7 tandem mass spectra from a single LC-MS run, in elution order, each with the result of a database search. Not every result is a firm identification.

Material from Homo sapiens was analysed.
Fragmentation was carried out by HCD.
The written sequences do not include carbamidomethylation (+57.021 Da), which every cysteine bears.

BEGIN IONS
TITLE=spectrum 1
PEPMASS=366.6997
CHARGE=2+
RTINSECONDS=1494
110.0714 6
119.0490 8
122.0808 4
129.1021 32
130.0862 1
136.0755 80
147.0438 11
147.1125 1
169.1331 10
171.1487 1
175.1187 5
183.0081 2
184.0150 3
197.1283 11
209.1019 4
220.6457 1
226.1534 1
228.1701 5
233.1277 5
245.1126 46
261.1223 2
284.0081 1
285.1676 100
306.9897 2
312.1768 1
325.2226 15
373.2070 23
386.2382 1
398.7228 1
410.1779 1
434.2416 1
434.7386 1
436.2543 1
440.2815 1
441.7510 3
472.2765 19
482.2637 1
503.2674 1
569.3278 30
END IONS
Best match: YPVKPE
Conf.: 0.85
Not ruled out: something else, probability 0.15
Bond coverage: 4 of 5
Identified fragments:
285.1676 → y5 2+
136.0755 → imm. Y
245.1126 → y2
569.3278 → y5
373.2070 → y3
472.2765 → y4
325.2226 → int(PVK)
197.1283 → int(PV)
169.1331 → int(PV-CO)
233.1277 → a2
228.1701 → int(VK)
261.1223 → b2
226.1534 → int(KP)

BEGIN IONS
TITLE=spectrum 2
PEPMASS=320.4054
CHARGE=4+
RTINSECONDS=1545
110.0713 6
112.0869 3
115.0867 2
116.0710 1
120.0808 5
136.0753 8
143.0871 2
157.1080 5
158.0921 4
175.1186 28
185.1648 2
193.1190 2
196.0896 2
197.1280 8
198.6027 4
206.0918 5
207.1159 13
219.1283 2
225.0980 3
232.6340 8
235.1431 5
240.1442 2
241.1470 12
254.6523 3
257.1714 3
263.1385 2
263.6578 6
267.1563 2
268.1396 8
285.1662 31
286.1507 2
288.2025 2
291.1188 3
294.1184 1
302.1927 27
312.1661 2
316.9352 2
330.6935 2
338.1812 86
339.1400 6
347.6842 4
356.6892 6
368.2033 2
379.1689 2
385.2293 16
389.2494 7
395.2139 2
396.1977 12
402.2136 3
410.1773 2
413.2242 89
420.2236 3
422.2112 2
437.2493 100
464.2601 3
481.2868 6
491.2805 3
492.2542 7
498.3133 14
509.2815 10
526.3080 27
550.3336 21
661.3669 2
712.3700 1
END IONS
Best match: HSNPMADHTLR
Conf.: 0.99
Bond coverage: 8 of 10
Identified fragments:
175.1186 → y1
526.3080 → y4
509.2815 → y4-NH3
389.2494 → y3
263.6578 → y4 2+
110.0713 → imm. H
339.1400 → b3
356.6892 → y6 2+
157.1080 → y1-H2O
158.0921 → y1-NH3
347.6842 → y6-H2O 2+
254.6523 → y4-H2O 2+
225.0980 → b2
112.0869 → imm. R-NH3
288.2025 → y2
312.1661 → y5-H2O 2+
422.2112 → y7 2+
712.3700 → y6

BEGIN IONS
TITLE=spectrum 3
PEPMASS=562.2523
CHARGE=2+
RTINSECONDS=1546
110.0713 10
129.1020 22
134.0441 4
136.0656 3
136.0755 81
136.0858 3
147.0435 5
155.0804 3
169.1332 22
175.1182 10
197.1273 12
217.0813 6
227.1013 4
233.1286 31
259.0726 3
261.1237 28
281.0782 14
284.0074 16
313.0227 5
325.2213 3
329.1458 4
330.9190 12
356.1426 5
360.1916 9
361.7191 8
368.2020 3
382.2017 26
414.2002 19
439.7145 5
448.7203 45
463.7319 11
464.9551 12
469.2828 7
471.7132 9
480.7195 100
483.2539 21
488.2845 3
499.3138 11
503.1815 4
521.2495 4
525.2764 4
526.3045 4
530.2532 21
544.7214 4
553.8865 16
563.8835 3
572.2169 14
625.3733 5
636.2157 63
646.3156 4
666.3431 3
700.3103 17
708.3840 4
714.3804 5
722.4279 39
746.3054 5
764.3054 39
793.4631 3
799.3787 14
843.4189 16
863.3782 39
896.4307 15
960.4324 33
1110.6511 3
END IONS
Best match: YPVKPEEM[Oxidation]D
Conf.: 0.99
Bond coverage: 7 of 8
Identified fragments:
480.7195 → y8 2+
136.0755 → imm. Y
636.2157 → y5
448.7203 → y8-CH4SO 2+
863.3782 → y7
764.3054 → y6
960.4324 → y8
233.1286 → a2
261.1237 → b2
169.1332 → int(PV-CO)
530.2532 → parent-CH4SO 2+
700.3103 → y6-CH4SO
843.4189 → b7
896.4307 → y8-CH4SO
281.0782 → y2
799.3787 → y7-CH4SO
572.2169 → y5-CH4SO
197.1273 → int(PV)
360.1916 → b3
471.7132 → y8-H2O 2+
217.0813 → y2-CH4SO
714.3804 → b6
356.1426 → int(PEE)
746.3054 → y6-H2O
134.0441 → y1
227.1013 → int(PE)
503.1815 → int(PEEM[Oxidation])
488.2845 → b4
325.2213 → int(PVK)

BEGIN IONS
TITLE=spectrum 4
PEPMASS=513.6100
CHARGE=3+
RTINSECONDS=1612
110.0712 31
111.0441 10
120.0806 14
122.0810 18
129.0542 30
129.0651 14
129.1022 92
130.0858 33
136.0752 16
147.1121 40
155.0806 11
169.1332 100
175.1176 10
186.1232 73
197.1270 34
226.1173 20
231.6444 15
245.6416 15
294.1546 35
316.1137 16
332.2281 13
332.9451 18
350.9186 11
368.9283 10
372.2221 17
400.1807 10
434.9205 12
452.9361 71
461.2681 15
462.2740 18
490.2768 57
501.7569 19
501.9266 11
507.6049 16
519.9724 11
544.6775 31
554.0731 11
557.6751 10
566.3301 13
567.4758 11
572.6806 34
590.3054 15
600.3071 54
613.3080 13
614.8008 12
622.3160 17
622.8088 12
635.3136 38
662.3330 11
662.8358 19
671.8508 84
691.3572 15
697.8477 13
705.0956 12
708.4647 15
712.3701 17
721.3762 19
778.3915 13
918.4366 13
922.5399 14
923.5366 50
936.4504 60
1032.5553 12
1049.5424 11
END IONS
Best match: PVVGHLGTSTEEGKK
Conf.: 0.99
Bond coverage: 11 of 14
Identified fragments:
169.1332 → a2
129.1022 → y1-H2O
671.8508 → y13 2+
186.1232 → int(GK)
936.4504 → y9
490.2768 → b5
147.1121 → y1
294.1546 → int(VGH)
197.1270 → b2
130.0858 → y1-NH3
110.0712 → imm. H
721.3762 → y14 2+
662.8358 → y13-H2O 2+
622.3160 → y12 2+
712.3701 → y14-H2O 2+
316.1137 → int(EEG)
507.6049 → parent-H2O 3+
590.3054 → y5
245.6416 → b5 2+
461.2681 → y4
691.3572 → y6
918.4366 → y9-H2O
778.3915 → y7
613.3080 → y12-H2O 2+
332.2281 → y3
1049.5424 → y10

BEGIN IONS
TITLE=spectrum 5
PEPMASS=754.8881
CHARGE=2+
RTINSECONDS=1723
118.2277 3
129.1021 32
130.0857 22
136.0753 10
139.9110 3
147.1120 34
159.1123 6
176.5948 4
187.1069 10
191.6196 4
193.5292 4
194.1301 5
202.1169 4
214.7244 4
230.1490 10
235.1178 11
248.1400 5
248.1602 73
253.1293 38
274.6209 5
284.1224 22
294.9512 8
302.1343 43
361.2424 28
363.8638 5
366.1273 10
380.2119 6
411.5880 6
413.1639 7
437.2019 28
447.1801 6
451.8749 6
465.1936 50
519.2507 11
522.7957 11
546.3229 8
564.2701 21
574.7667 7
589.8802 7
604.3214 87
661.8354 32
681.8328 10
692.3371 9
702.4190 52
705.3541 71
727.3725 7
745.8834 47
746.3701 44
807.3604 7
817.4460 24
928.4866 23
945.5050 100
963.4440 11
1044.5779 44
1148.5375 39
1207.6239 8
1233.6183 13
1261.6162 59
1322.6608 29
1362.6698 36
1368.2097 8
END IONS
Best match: ADDYVKRAEGGVTK
Conf.: 0.60
Not ruled out: something else, probability 0.40
Identified fragments:
248.1602 → y2
1261.6162 → b12
745.8834 → parent-H2O 2+
746.3701 → parent-NH3 2+
1362.6698 → b13
147.1120 → y1
129.1021 → y1-H2O
817.4460 → y8
130.0857 → y1-NH3
1233.6183 → a12
681.8328 → b13 2+
230.1490 → y2-H2O
136.0753 → imm. Y
692.3371 → b6

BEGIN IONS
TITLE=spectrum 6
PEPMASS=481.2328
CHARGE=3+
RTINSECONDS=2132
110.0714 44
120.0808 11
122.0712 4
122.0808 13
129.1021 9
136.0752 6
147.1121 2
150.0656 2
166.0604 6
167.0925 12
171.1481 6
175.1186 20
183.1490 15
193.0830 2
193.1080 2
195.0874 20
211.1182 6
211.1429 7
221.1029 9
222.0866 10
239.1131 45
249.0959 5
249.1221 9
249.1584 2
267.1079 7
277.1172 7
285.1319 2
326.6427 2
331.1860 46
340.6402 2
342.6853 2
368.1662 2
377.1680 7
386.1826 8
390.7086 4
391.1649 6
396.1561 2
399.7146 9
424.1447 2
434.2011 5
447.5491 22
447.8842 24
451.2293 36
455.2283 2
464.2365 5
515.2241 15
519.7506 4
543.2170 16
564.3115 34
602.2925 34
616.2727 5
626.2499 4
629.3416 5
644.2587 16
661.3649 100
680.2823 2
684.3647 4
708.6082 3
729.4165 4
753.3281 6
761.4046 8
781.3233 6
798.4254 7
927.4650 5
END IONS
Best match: THFEEHPLFER
Conf.: 0.99
Bond coverage: 9 of 10
Identified fragments:
661.3649 → y5
331.1860 → y5 2+
239.1131 → b2
110.0714 → imm. H
451.2293 → y3
564.3115 → y4
602.2925 → y9 2+
447.8842 → y10 3+ iso1
447.5491 → y10 3+
175.1186 → y1
543.2170 → int(HFEE)
644.2587 → b5
515.2241 → b4
183.1490 → int(PL-CO)
120.0808 → imm. F
221.1029 → b2-H2O
399.7146 → y6 2+
249.1221 → int(FE-CO)
386.1826 → b3
277.1172 → int(FE)
798.4254 → y6
211.1429 → int(PL)
267.1079 → int(EH)
753.3281 → a6
391.1649 → b6 2+
211.1182 → a2
781.3233 → b6
249.0959 → int(EH-H2O)
464.2365 → y7 2+
616.2727 → a5
927.4650 → y7
434.2011 → y3-NH3
519.7506 → y8-H2O 2+
390.7086 → y6-H2O 2+
626.2499 → b5-H2O
285.1319 → int(HF)
455.2283 → y7-H2O 2+
368.1662 → b3-H2O

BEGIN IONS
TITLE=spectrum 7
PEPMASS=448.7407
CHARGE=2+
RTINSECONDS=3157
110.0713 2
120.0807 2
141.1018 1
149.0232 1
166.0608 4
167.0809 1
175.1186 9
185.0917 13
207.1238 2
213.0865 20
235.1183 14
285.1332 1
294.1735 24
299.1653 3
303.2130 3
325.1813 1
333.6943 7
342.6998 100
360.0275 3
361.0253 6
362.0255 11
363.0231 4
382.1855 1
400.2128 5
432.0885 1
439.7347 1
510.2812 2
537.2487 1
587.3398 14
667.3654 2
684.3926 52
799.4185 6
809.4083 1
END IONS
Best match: PDPHFKR
Conf.: 0.99
Bond coverage: 5 of 6
Identified fragments:
342.6998 → y5 2+
684.3926 → y5
294.1735 → y4 2+
213.0865 → b2
235.1183 → int(PH)
587.3398 → y4
185.0917 → a2
175.1186 → y1
799.4185 → y6
400.2128 → y6 2+
303.2130 → y2
207.1238 → int(PH-CO)
510.2812 → int(PHFK)
110.0713 → imm. H
667.3654 → y5-NH3
120.0807 → imm. F
382.1855 → int(PHF)
439.7347 → parent-H2O 2+
285.1332 → int(HF)